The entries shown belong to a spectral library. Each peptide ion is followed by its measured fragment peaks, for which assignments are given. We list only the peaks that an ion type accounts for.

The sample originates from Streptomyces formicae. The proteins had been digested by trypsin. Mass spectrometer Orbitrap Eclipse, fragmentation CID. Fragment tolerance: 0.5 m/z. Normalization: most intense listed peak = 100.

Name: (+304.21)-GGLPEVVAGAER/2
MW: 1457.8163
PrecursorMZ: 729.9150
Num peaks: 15
419.19 19 b2
503.29 11 y5
504.38 24 a3
532.36 78 b3
701.42 43 y7
720.93 38 parent-H2O++
758.43 41 b5
857.48 20 b6
927.52 100 y9
928.38 15 y9 13C
956.57 25 b7
1027.64 22 b8
1097.61 15 y11
1155.55 12 b10
1284.72 36 b11
Estimated probability: 99%

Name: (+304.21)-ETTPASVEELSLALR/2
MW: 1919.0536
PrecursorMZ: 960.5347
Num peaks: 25
434.33 18 b1
535.32 12 b2
559.39 5 y5
608.35 5 a3
618.42 10 b3-H2O
636.37 30 b3
672.42 14 y6
801.49 16 y7
804.36 8 b5
873.57 5 b6-H2O
891.55 7 b6
951.55 17 parent-H2O++
990.60 6 b7
1029.55 5 y9
1116.62 13 y10
1119.56 16 b8
1187.67 6 y11
1248.59 13 b9
1284.71 100 y12
1285.71 17 y12 13C
1361.73 7 b10
1385.71 22 y13
1486.76 46 y14
1487.70 8 y14 13C
1745.98 6 b14
Estimated probability: 99%